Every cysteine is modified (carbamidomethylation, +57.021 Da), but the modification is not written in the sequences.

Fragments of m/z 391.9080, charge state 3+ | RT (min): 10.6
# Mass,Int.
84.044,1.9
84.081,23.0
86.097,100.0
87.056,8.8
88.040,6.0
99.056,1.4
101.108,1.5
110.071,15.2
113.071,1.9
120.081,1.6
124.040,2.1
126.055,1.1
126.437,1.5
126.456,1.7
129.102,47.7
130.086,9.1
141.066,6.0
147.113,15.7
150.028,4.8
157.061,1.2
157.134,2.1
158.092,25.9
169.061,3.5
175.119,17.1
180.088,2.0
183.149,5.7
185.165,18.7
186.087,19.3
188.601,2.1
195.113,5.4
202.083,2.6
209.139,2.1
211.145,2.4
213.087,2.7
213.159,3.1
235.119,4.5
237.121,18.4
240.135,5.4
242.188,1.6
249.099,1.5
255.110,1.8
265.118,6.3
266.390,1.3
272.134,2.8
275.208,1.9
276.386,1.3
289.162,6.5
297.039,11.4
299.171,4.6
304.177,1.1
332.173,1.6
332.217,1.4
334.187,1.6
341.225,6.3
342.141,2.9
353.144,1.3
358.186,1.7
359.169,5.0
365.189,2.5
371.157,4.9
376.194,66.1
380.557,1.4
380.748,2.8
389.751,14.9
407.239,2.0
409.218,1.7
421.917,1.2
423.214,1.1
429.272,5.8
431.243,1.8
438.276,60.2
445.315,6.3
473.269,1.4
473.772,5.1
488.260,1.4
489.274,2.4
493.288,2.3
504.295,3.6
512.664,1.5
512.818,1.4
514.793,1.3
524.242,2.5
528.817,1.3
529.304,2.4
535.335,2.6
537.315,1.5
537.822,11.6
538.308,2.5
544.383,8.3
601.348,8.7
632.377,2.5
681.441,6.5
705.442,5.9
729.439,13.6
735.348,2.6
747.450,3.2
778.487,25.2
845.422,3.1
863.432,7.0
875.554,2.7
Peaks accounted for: {"y1": 147.113, "y2": 275.208, "y4": 445.315, "y5": 544.383, "y6": 681.441, "y6(2+)": 341.225, "y7": 778.487, "y7(2+)": 389.751, "y8": 875.554, "y8(2+)": 438.276, "b2": 186.087, "b3": 299.171, "y1-H2O": 129.102, "y1-NH3": 130.086, "b2-NH3": 169.061, "a1": 87.056, "a2": 158.092, "int IP-CO": 183.149, "int PP": 195.113, "int IP": 211.145, "int PH": 235.119, "int IK": 242.188, "int PPH": 332.173, "int PHV": 334.187, "int HVGI": 407.239, "int PPHV": 431.243, "int PPHVG": 488.260, "int PHVGI": 504.295, "int PPHVGI": 601.348, "immonium K-NH3": 84.081, "immonium L/I": 86.097, "immonium K": 101.108, "immonium H": 110.071}
Possible sequences:
1. NAIPPHVGIKK (very high, 99%)
Elemental formula: C54H92N16O13 | Error: -0.7 ppm | Share of listed intensity explained: 58% | Bond coverage: 8 of 10 | Measured neutral mass: 1172.702 Da | Stretches of unproven order: N1-A2, G8-I9

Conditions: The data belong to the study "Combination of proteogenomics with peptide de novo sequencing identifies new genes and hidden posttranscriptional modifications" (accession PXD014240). Source organism: Sordaria macrospora. The sample: strain: R19027 (wild type); genotype: wild type; genome: PRJNA391581; material: mycelium; time: 7 days; medium: BMM liquid medium; method: trypsin digestion, pH 8. Enzyme used for proteolysis: trypsin.